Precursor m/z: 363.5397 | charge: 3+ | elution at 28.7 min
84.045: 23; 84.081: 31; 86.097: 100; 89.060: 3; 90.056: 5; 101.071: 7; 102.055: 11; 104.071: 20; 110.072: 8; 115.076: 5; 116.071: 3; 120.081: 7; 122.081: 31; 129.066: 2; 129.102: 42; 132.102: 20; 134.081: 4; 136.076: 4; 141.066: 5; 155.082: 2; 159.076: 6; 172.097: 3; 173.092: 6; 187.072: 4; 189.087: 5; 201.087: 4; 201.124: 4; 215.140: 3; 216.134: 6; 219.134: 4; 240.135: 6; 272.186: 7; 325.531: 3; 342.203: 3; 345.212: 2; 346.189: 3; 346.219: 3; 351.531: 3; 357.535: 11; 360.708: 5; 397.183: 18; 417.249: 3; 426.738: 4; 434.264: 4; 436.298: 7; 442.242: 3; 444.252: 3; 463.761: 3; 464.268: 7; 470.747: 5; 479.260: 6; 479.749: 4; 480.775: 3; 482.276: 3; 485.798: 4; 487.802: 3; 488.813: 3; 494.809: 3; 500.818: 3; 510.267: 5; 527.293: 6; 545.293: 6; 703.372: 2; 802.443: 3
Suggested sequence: QERLQSKSL, 99%
Mods: none
Molecular formula: C45H81N15O16
Monoisotopic mass: 1087.5986 Da
Precursor error: -1.2 ppm
Share of listed intensity explained: 50%
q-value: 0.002
Observed mass: 1087.597 Da
Stretches of unproven order: E2-L4, S6-K7
Annotation:
y1: 132.102
y2: 219.134
y4: 434.264
y8^2: 480.775
b4: 527.293
b8^2: 479.260
y2-H2O: 201.124
y5-NH3: 545.293
b3-NH3: 397.183
b4-NH3: 510.267
b7-H2O^2: 426.738
b8-NH3^2: 470.747
a1: 101.071
prec-H2O^3: 357.535
immonium E-H2O: 84.045
immonium K-NH3: 84.081
immonium L/I: 86.097
immonium E: 102.055

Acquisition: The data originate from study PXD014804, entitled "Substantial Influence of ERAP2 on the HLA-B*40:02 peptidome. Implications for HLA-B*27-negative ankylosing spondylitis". The sample was obtained from Homo sapiens. The sample: strain: HMy2.C1R transfected with HLA-B*40:02; material: B lymphoblastoid cells; extract: HLA class I-bound peptides (W6/32 immunoaffinity, acid elution). A protease was not used on the sample before the peptides were measured. Spectra from Q Exactive, fragmentation method HCD.